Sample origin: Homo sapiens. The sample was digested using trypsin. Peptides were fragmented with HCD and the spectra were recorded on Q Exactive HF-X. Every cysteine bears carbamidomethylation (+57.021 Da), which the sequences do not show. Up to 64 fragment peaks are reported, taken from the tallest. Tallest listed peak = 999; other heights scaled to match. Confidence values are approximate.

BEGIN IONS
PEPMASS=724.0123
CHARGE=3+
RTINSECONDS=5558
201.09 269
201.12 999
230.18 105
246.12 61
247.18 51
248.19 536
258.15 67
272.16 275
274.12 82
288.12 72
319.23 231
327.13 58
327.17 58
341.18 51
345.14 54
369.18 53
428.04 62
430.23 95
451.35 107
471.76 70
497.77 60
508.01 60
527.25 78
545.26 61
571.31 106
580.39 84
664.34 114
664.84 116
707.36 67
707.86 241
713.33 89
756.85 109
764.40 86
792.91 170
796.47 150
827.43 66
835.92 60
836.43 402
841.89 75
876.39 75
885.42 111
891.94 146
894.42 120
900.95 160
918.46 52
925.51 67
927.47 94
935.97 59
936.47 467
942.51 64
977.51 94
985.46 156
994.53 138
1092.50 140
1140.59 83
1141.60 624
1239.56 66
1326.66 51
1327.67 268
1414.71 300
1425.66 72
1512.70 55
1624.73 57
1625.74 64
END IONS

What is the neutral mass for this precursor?
Evaluating 3 × (m/z − 1.00728) gives 2169.015 Da.

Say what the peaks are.
248.19 -> y2 +PK[+4.0251], 319.23 -> y3 +A, 451.35 -> y4 +K[+4.0251], 580.39 -> y5 +E, 796.47 -> y7 +SE, 925.51 -> y8 +E, 1092.50 -> y9 +S[+79.9663], 1239.56 -> y10 +F, 1425.66 -> y11 +W, 713.33 -> y11++, 1512.70 -> y12 +S, 756.85 -> y12++, 841.89 -> y14++ +GL, 885.42 -> y15++ +S, 985.46 -> y17++ +AE, 201.12 -> b2 +SL, 272.16 -> b3 +A, 545.26 -> b6 +ESG, 230.18 -> y2-H2O, 994.53 -> y9-H3PO4, 497.77 -> y9-H3PO4++, 1141.60 -> y10-H3PO4, 571.31 -> y10-H3PO4++, 1327.67 -> y11-H3PO4, 664.34 -> y11-H3PO4++, 1414.71 -> y12-H3PO4, 707.86 -> y12-H3PO4++, 764.40 -> y13-H3PO4++, 792.91 -> y14-H3PO4++, 836.43 -> y15-H3PO4++, 900.95 -> y16-H3PO4++, 936.47 -> y17-H3PO4++, 527.25 -> b6-H2O, 201.09 -> internal AE, 258.15 -> internal SGL, 288.12 -> internal AES, 345.14 -> internal AESG, 664.84 -> y11-H3PO4++ isotope

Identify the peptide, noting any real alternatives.
SLAESGLSWFS[+79.9663]ESEEK[+4.0251]APK[+4.0251]
Match confidence: near certain, 99%

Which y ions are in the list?
y2, y3, y4, y5, y7, y8, y9, y10, y11, y12, y14, y15 and y17.

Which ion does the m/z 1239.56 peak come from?
Peak at m/z 1239.56, assigned y10: the last 10 residues (FSESEEKAPK), charge 1+.

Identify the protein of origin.
Neuron navigator 1 (NAV1, Q8NEY1), residues 464 to 482.